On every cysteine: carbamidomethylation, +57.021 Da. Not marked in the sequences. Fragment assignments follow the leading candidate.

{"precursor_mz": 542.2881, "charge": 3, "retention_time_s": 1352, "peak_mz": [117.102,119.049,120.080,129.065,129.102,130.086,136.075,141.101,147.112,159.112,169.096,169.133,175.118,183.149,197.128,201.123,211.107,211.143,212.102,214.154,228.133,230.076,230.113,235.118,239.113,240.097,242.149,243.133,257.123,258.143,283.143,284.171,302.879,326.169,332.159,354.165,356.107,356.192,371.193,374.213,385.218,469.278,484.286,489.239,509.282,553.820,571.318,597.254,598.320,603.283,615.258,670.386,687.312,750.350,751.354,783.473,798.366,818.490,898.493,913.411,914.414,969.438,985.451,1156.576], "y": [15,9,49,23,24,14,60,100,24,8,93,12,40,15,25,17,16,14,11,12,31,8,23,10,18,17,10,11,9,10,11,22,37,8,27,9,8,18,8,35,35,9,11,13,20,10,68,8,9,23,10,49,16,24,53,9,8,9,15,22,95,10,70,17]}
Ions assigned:
147.112 → y1 +K
284.171 → y2 +H
385.218 → y3 +T
484.286 → y4 +V
571.318 → y5 +S
670.386 → y6 +V
783.473 → y7 +I
898.493 → y8 +D
1156.576 → y10 +EE
228.133 → b2 +VQ
356.192 → b3 +Q
469.278 → b4 +L
598.320 → b5 +E
129.102 → y1-H2O
130.086 → y1-NH3
211.107 → b2-NH3
371.193 → int(QLE)
Likeliest peptide: VQQLEEDIVSVTHK
ID confidence: 99%
Also possible: nothing close
Monoisotopic mass: 1623.8468 Da
Precursor mass error: -2.7 ppm
Explained intensity: 25%
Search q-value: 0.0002
Protein match: Tax1-binding protein 1 homolog (Tax1bp1, Q3UKC1)
Location: 231-244
Organism: Mus musculus
Neutral mass: 1623.842 Da
Order taken from the database: V1-Q2

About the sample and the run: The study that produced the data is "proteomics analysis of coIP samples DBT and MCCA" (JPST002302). The sample was sourced from Mus musculus. Sample details: genotype: wild type; treatment: anti-DBT antibody pull-down. Proteolysis: trypsin. Instrument: Q Exactive (fragmentation by HCD).